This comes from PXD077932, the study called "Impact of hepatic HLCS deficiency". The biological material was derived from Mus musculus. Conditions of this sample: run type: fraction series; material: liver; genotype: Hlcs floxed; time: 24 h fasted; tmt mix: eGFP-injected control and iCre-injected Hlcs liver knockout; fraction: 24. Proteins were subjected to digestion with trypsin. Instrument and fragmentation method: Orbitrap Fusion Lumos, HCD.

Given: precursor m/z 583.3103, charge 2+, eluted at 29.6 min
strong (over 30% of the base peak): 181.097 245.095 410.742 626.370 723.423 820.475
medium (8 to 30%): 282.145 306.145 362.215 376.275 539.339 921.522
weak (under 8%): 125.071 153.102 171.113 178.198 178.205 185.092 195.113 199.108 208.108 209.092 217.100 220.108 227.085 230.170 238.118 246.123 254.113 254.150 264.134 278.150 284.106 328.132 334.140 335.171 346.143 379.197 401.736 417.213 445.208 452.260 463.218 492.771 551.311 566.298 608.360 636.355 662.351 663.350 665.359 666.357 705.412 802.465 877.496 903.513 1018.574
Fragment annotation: y1 376.275 | y2 539.339 | y3 626.370 | y4 723.423 | y4++ 362.215 | y5 820.475 | y5++ 410.742 | y6 921.522 | y7 1018.574 | b2 245.095 | b3 346.143 | y3-H2O 608.360 | y4-H2O 705.412 | y5-H2O 802.465 | y5-H2O++ 401.736 | y6-H2O 903.513 | y6-H2O++ 452.260 | b2-CH4SO 181.097 | b2-H2O 227.085 | b3-CH4SO 282.145 | b3-H2O 328.132 | b4-CH4SO 379.197 | a2 217.100 | p-CH4SO++ 551.311 | int(PT-CO) 171.113 | int(PS) 185.092 | int(PP) 195.113 | int(PT) 199.108 | int(PPSY) 445.208 | whole tag 230.170
Candidate: M[+15.9949]PTPPSYK[+229.1629] - 99%
PTMs: oxidation on M1 and a TMT 6/10/11-plex tag on K8 | Matched intensity: 89% | Backbone bonds with an ion: 7 of 7 | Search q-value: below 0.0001 | Organism: Mus musculus | Order taken from the database: none